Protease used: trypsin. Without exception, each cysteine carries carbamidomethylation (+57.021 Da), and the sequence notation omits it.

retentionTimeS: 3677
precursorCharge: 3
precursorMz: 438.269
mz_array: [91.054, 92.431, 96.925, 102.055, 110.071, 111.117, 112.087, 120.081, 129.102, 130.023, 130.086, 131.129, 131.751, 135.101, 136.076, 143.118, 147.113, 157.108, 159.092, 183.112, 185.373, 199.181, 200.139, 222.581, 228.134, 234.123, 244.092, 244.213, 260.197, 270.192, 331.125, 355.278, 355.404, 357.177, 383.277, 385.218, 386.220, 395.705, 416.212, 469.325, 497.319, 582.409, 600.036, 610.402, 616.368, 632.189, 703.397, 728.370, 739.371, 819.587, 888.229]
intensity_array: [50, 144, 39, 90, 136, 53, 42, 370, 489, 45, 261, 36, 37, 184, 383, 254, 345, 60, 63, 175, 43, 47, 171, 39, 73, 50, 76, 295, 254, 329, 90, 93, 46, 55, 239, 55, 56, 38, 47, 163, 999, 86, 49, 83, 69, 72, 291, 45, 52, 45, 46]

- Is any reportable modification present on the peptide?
  Modifications to report: none.

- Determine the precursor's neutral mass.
  With 1.00728 as the proton mass, (m/z − 1.00728) × 3 = 1311.785 Da.

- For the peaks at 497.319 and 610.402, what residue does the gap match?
  The residue mass of leucine or isoleucine (L/I) is 113.084, which matches the gap of 113.083.

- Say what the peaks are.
  y1 = 147.113, y2 = 260.197, y5 = 616.368, y6 = 703.397, b2 = 270.192, b3 = 383.277, b4 = 497.319, b5 = 610.402, y1-18 = 129.102, y1-17 = 130.086, a3 = 355.278, a4 = 469.325, a5 = 582.409, int IN-28 = 200.139, int IN = 228.134, int EN = 244.092, int SEN = 331.125, int ENI = 357.177, E immonium = 102.055, R-17 immonium = 112.087

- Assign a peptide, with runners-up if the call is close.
  RLINLSENILK (very high)

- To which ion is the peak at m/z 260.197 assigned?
  m/z 260.197 is assigned as y2, that is, the last 2 residues (LK), charge 1+.

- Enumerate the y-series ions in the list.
  y1, y2, y5 and y6.

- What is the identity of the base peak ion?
  The signal at m/z 497.319 corresponds to b4, namely the first 4 residues (RLIN), charge 1+.

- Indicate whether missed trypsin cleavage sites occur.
  1, located after R1.